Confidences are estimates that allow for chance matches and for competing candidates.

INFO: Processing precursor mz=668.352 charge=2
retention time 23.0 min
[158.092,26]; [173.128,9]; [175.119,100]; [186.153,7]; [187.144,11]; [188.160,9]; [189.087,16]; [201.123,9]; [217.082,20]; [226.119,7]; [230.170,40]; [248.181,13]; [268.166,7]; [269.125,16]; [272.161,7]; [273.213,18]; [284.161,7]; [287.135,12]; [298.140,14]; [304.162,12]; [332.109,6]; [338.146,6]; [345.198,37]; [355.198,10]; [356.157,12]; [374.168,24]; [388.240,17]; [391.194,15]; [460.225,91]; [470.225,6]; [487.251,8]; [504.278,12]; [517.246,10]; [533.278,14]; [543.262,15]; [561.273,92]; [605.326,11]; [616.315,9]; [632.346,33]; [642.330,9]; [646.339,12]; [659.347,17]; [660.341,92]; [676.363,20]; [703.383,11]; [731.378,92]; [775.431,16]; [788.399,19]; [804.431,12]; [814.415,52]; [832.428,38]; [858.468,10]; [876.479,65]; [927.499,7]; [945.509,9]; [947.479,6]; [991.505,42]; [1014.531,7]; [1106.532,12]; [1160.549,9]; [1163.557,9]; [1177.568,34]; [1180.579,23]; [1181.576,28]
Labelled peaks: 175.12 -> y1; 304.16 -> y2; 391.19 -> y3; 504.28 -> y4; 605.33 -> y5; 676.36 -> y6; 775.43 -> y7; 876.48 -> y8; 991.51 -> y9; 345.20 -> b1; 460.23 -> b2; 561.27 -> b3; 660.34 -> b4; 731.38 -> b5; 832.43 -> b6; 945.51 -> b7; 158.09 -> y1-NH3; 287.14 -> y2-NH3; 374.17 -> y3-NH3; 487.25 -> y4-NH3; 858.47 -> y8-H2O; 543.26 -> b3-H2O; 642.33 -> b4-H2O; 814.42 -> b6-H2O; 927.50 -> b7-H2O; 1014.53 -> b8-H2O; 533.28 -> a3; 632.35 -> a4; 703.38 -> a5; 804.43 -> a6; 659.35 -> parent-H2O++; 173.13 -> int TV-CO; 189.09 -> int DT-CO; 201.12 -> int TV; 217.08 -> int DT; 272.16 -> int TVA; 230.17 -> tag ion
Leading candidate: (tmt)-DDTVATLSER
Match confidence: near certain, 99%
Modifications: a TMT 6/10/11-plex tag on the N-terminus; Matched intensity: 77%; Neutral mass: 1334.689 Da

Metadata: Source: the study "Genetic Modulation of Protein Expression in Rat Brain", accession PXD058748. The sample material stems from Rattus norvegicus. Sample details: material: whole brain. The peptides result from digestion with trypsin. Mass spectrometer Orbitrap Fusion, fragmentation HCD.